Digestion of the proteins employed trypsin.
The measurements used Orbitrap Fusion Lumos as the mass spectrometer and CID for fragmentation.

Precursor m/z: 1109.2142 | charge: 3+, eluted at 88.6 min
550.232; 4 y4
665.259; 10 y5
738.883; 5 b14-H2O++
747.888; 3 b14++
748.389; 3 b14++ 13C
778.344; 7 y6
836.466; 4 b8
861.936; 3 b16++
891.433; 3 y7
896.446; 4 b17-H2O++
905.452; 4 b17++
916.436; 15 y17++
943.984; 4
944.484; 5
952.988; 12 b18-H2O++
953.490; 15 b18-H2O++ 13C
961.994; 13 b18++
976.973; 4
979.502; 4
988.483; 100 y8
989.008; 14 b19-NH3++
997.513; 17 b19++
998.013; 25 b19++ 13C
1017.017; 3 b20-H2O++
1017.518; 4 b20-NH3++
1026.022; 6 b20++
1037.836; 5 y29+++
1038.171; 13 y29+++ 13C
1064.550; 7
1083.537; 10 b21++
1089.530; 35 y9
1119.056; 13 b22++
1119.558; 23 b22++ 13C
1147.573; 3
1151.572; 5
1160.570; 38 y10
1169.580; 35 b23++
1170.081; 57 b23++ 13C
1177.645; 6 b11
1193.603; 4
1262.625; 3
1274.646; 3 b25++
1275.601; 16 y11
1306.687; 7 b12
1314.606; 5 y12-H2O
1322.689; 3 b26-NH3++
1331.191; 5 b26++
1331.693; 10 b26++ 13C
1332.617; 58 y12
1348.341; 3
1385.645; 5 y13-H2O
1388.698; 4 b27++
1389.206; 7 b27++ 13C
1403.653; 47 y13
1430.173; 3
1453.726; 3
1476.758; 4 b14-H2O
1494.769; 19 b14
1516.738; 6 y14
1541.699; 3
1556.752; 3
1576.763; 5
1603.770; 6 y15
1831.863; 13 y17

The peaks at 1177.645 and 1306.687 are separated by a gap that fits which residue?
The interval measures 129.042 and matches glutamate (E), residue mass 129.043.

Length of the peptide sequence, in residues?
Residues: 31.

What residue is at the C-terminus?
Arginine, R.

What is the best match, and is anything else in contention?
LTPRPSPSPMIESTPMSIAGDATPLLDEMDR [confident]